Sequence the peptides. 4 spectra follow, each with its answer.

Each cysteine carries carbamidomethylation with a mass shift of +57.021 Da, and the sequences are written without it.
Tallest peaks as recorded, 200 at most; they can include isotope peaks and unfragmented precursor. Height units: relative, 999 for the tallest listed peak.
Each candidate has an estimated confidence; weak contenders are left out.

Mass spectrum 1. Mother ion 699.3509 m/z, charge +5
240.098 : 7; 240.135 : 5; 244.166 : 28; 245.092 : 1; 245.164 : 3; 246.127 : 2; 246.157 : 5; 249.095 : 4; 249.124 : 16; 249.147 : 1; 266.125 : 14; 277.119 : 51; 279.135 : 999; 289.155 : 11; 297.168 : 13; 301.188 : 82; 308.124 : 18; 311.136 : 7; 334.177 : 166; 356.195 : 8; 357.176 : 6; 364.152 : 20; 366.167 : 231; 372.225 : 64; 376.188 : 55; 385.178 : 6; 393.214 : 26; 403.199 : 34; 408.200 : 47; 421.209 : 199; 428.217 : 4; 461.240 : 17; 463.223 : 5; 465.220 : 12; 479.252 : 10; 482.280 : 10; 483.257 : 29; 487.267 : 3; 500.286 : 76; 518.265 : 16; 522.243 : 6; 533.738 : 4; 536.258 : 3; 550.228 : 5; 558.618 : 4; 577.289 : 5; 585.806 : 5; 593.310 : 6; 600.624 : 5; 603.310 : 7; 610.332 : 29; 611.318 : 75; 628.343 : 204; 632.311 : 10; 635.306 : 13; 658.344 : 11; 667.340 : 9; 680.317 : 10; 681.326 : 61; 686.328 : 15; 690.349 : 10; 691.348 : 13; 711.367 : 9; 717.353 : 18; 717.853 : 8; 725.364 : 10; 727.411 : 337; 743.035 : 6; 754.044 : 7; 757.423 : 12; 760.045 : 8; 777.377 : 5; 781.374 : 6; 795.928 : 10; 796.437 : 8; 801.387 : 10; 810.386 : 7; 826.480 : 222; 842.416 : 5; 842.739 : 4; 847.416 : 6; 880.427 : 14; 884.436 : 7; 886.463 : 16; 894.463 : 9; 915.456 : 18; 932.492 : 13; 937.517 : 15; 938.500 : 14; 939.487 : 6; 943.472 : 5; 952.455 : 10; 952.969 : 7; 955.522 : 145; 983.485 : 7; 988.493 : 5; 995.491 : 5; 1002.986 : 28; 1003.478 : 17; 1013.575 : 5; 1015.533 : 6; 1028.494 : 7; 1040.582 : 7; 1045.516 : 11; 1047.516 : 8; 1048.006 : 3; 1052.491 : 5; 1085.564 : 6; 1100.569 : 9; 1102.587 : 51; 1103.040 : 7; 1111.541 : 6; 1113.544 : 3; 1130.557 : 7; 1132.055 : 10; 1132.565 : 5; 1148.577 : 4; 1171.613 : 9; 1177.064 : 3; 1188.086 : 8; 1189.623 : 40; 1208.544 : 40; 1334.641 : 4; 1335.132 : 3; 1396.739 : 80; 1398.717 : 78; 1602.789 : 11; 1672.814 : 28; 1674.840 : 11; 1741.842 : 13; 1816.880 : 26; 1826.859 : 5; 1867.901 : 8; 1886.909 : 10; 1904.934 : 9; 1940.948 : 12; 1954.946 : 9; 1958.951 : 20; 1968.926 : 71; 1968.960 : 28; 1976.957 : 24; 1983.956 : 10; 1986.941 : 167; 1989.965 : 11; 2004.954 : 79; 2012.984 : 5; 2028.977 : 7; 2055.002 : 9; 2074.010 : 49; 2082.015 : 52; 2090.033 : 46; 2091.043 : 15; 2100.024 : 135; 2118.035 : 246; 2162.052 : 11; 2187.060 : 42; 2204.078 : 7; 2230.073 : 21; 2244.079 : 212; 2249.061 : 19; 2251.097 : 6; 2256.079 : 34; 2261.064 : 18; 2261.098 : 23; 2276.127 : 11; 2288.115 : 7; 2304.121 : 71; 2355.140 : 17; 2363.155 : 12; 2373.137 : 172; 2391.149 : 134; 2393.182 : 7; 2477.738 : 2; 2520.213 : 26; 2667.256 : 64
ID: AAHQGGGTEGGERPKPAASGSTLWSFEVVQQAGPK (prob. 0.99)
Mods: none; Error: -0.0 ppm; Explained intensity: 50%; Cleavages seen: 23 of 34; Protein: Heme-degrading monooxygenase HmoB (mhuD, A0ABY3Z7I6); Position in protein: 90-124; Residues the ladder does not order: A1-Q4, G7-T8, E9-R13, P14-K15, P16-A17, P34-K35
Assignments:
mz,ion
240.135,PAA internal
244.166,y2
249.124,FE-CO internal
266.125,HQ internal
277.119,FE internal
301.188,y3
356.195,VQQ internal
364.152,SFE internal
372.225,y4
376.188,FEV internal
408.200,b4
463.223,SFEV internal
465.220,b5
483.257,y5-NH3
500.286,y5
522.243,b6
550.228,WSFE internal
611.318,y6-NH3
628.343,y6
635.306,b21+++
680.317,b8
717.353,b15++
717.853,b15++ 13C
727.411,y7
801.387,b17++
826.480,y8
880.427,b19++
937.517,y9-H2O
938.500,y9-NH3
952.455,b21++
955.522,y9
1002.986,b22++
1085.564,y10-NH3
1102.587,y10
1171.613,y11-H2O
1189.623,y11
1208.544,b13
1398.717,y27-NH3++
1672.814,b18
1741.842,b19-H2O
1816.880,b20
1976.957,a22
1986.941,b22-H2O
2004.954,b22
2090.033,a23
2091.043,a23 13C
2100.024,b23-H2O
2118.035,b23
2276.127,a24
2304.121,b24
2363.155,a25
2373.137,b25-H2O
2391.149,b25
2520.213,b26-H2O
2667.256,b27

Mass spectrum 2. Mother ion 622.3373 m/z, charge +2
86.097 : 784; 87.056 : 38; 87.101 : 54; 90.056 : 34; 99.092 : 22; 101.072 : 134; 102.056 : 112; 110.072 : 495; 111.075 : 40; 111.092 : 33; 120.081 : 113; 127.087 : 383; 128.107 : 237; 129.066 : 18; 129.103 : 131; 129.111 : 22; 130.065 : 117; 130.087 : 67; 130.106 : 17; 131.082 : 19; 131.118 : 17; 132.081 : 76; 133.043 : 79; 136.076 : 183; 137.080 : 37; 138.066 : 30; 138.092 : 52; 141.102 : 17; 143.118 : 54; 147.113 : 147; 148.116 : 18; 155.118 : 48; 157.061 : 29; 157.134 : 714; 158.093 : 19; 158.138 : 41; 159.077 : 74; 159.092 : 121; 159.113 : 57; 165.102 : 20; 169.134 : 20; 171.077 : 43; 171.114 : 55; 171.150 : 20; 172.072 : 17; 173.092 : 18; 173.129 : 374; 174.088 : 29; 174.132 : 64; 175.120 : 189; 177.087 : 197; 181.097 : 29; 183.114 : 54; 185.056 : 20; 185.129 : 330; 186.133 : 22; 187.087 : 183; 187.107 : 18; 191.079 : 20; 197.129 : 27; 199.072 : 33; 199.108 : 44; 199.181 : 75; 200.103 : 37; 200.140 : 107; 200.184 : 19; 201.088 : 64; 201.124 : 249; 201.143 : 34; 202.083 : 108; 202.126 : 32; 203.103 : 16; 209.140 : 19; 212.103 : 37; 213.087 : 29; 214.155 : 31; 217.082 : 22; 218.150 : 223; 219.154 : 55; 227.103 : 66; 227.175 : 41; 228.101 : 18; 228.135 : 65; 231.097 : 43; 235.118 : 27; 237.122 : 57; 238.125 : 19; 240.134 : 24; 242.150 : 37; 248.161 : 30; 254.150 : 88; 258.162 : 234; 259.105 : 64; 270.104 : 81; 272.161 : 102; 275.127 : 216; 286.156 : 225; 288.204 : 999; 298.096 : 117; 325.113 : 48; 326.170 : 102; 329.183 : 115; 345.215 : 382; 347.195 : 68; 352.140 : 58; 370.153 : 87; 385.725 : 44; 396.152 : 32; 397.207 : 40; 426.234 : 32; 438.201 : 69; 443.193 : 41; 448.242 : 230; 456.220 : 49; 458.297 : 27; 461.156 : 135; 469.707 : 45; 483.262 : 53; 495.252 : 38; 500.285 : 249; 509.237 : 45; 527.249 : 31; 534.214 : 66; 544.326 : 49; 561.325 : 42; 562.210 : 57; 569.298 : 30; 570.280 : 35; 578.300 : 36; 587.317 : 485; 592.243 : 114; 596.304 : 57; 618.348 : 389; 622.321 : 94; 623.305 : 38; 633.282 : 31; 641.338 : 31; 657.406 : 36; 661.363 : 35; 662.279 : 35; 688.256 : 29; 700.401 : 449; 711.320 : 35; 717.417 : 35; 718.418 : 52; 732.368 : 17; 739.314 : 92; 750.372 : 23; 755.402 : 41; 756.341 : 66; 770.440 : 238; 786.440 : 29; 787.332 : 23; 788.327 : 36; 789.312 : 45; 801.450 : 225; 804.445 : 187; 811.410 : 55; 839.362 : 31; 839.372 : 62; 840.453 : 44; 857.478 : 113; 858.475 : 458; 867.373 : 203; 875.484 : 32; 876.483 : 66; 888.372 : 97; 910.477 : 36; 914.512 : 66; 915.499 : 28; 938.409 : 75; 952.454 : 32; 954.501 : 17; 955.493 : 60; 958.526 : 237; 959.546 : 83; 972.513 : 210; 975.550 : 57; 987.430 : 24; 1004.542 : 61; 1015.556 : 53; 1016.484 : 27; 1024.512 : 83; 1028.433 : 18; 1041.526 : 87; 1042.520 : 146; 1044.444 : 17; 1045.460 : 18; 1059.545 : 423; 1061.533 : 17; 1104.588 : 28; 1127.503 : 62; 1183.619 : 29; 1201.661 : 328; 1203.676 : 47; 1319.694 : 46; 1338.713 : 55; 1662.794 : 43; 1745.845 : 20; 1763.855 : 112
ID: ALSNGTLSPDIR (prob. 0.99)
Mods: none; Error: +2.6 ppm; Explained intensity: 34%; Cleavages seen: 9 of 11; Protein: Glutathione-regulated potassium-efflux system ancillary protein KefF (kefF, A0ABY3Z1J0); Position in protein: 70-81; Residues the ladder does not order: A1-L2, P9-D10
Assignments:
mz,ion
86.097,imm. L/I
87.056,imm. N
87.101,imm. L/I 13C
157.134,a2
158.093,y1-NH3
158.138,a2 13C
175.120,y1
185.129,b2
186.133,b2 13C
254.150,b3-H2O
259.105,SNG internal
272.161,b3
288.204,y2
326.170,PDI internal
483.262,y4-NH3
500.285,y4
527.249,b6-NH3
578.300,y11-NH3++
587.317,y5
700.401,y6
801.450,y7
840.453,y8-H2O
858.475,y8
954.501,y9-H2O
955.493,y9-NH3
972.513,y9
1041.526,y10-H2O
1042.520,y10-NH3
1059.545,y10

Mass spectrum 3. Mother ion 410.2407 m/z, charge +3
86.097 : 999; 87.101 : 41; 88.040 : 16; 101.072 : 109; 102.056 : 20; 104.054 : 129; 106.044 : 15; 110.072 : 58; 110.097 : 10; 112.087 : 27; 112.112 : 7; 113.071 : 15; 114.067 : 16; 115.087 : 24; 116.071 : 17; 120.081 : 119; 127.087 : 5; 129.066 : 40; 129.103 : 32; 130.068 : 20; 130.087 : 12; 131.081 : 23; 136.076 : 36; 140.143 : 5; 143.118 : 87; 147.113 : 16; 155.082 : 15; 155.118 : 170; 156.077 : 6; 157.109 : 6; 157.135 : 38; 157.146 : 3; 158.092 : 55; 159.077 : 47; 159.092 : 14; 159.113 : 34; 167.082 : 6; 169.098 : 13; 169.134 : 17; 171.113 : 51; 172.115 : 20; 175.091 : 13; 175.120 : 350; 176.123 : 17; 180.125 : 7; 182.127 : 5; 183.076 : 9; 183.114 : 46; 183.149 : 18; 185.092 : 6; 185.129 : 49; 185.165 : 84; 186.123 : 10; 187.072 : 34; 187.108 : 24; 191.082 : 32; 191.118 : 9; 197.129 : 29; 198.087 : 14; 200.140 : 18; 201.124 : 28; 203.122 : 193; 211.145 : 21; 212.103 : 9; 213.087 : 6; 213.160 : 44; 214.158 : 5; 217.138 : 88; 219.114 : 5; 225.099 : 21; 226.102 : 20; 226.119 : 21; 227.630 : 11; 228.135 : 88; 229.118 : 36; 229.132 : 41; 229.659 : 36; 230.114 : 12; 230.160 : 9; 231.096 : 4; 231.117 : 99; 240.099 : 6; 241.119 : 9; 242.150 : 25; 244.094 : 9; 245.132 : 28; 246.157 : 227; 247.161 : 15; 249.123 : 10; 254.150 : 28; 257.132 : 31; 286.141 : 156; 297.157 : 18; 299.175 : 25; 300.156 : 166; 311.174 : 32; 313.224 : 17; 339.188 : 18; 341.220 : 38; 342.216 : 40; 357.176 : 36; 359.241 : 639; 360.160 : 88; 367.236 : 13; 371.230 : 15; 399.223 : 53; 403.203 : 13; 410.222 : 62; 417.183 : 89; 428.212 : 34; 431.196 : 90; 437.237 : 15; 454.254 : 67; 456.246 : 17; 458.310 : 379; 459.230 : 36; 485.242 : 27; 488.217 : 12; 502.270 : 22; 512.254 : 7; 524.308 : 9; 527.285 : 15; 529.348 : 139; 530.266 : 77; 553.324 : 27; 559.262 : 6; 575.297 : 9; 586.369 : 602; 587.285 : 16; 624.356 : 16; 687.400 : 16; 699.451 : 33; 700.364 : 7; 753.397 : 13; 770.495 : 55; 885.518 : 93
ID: VMIDALGAVIAR (prob. 0.99)
Mods: none; Error: -0.5 ppm; Explained intensity: 74%; Cleavages seen: 10 of 11; Protein: DNA protection during starvation protein (dps, A0ABY3YXL0); Position in protein: 107-118; Residues the ladder does not order: V1-M2
Assignments:
mz,ion
86.097,imm. L/I
87.101,imm. L/I 13C
88.040,imm. D
101.072,GA-CO internal
104.054,imm. M
112.087,imm. R-NH3
129.066,GA internal
143.118,LG-CO internal
157.109,y1-H2O
157.135,AL-CO internal
158.092,y1-NH3
159.077,DA-CO internal
171.113,LG internal
175.120,y1
176.123,y1 13C
180.125,y3++
185.129,AL internal
185.165,VI-CO internal
187.072,DA internal
201.124,ID-CO internal
203.122,a2
213.160,VI internal
217.138,MI-CO internal
228.135,GAV internal
229.118,ID internal
229.132,y2-NH3
229.659,y4++
230.160,y4++ 13C
231.117,b2
242.150,ALG internal
245.132,MI internal
246.157,y2
247.161,y2 13C
300.156,IDA internal
341.220,LGAV internal
342.216,y3-NH3
357.176,DALG internal
359.241,y3
360.160,MID internal
431.196,MIDA internal
458.310,y4
459.230,b4
502.270,a5
512.254,b5-H2O
529.348,y5
530.266,b5
586.369,y6
699.451,y7
753.397,b8-H2O
770.495,y8
885.518,y9

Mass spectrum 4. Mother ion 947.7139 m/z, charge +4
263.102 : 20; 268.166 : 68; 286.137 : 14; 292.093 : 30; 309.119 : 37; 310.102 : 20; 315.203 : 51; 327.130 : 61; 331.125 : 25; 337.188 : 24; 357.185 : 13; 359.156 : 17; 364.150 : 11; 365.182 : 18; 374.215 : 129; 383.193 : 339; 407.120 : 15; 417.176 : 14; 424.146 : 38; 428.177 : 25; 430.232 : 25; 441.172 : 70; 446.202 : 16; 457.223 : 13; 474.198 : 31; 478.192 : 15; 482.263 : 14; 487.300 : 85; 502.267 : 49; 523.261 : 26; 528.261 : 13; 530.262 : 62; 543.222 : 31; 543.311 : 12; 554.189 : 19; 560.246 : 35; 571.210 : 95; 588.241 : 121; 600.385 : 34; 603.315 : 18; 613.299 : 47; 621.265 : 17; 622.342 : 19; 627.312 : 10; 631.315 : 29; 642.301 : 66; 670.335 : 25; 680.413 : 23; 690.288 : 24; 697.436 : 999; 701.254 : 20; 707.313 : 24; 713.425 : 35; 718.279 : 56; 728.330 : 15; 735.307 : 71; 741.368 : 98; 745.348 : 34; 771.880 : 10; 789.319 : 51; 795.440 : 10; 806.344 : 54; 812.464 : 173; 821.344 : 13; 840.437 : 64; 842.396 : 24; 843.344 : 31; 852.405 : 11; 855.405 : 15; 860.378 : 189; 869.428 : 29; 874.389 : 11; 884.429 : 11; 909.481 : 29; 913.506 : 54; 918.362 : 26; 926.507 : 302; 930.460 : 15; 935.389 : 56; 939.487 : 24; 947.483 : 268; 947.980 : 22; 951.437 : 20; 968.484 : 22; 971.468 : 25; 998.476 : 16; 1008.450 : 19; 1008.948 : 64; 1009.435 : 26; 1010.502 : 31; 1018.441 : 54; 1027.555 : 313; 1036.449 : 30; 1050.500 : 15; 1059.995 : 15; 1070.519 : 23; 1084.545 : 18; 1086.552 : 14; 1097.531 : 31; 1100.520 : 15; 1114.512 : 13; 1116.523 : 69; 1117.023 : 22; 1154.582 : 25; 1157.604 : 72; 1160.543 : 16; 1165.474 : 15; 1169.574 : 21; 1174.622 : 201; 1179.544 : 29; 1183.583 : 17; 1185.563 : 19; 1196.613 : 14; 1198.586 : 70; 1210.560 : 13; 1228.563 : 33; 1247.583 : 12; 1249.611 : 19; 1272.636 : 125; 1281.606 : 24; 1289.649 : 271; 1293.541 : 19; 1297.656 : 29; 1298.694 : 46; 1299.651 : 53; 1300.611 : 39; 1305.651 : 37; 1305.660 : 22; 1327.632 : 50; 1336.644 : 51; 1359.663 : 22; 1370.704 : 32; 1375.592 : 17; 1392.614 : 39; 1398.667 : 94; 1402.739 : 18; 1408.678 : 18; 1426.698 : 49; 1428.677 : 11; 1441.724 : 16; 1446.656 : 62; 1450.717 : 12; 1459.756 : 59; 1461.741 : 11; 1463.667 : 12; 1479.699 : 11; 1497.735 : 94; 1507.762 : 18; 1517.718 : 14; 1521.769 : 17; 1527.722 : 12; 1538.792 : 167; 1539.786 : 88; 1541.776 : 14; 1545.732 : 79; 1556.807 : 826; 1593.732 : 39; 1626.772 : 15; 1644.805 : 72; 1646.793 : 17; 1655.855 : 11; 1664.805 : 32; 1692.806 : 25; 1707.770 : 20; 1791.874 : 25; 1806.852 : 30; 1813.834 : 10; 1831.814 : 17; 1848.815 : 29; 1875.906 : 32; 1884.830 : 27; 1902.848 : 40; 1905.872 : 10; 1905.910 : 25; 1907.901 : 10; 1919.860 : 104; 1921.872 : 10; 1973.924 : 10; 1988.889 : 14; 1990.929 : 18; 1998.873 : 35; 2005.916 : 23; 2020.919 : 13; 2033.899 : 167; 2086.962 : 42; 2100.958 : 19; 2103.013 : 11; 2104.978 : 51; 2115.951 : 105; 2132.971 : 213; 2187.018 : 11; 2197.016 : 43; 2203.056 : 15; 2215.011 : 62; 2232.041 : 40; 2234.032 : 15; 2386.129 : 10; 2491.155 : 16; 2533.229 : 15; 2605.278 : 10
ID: NPDNFFAETEQVAFHTANVVPGIDFTNDPLLQAR (prob. 0.99)
Mods: none; Error: -0.3 ppm; Explained intensity: 62%; Cleavages seen: 26 of 33; Protein: Catalase (katE, A0ABY3ZCM1); Position in protein: 320-353; Residues the ladder does not order: N1-D3, T9-E10, A13-H15, Q32-R34
Assignments:
mz,ion
263.102,DF internal
268.166,PGI internal
309.119,b3-H2O
310.102,b3-NH3
327.130,b3
331.125,TND internal
357.185,y3-NH3
359.156,TEQ internal
364.150,DFT internal
374.215,y3
383.193,PGID internal
424.146,b4-NH3
428.177,TNDP internal
441.172,b4
457.223,AFHT internal
474.198,PDNF internal
478.192,DFTN internal
487.300,y4
530.262,PGIDF internal
560.246,a5
571.210,b5-NH3
588.241,b5
600.385,y5
621.265,PDNFF internal
680.413,y6-NH3
697.436,y6
707.313,a6
718.279,b6-NH3
735.307,b6
789.319,b7-NH3
795.440,y7-NH3
806.344,b7
812.464,y7
874.389,b15++
909.481,y8-NH3
918.362,b8-NH3
926.507,y8
935.389,b8
1008.450,b18-H2O++
1008.948,b18-NH3++
1027.555,y9
1116.523,b20++
1117.023,b20++ 13C
1154.582,y31+++
1157.604,y10-NH3
1165.474,b10
1174.622,y10
1289.649,y11
1293.541,b11
1375.592,b12-NH3
1392.614,b12
1402.739,y12
1459.756,y13
1479.699,b27-H2O++
1538.792,y14-H2O
1539.786,y14-H2O 13C
1556.807,y14
1848.815,b16
1902.848,b17-NH3
1919.860,b17
2005.916,a18
2033.899,b18
2104.978,a19
2115.951,b19-NH3
2132.971,b19
2215.011,b20-NH3
2232.041,b20
2386.129,b22

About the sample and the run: In terms of species, the sample is from Streptomyces rimosus subsp. rimosus. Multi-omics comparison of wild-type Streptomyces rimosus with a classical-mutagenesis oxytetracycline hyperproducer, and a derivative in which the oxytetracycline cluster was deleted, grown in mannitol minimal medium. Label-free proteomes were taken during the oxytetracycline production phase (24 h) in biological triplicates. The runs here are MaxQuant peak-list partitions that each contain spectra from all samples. Digest: trypsin. The instrument used was Q Exactive HF. The peak lists were processed by MaxQuant, which moves fragments of known charge to their 1+ m/z.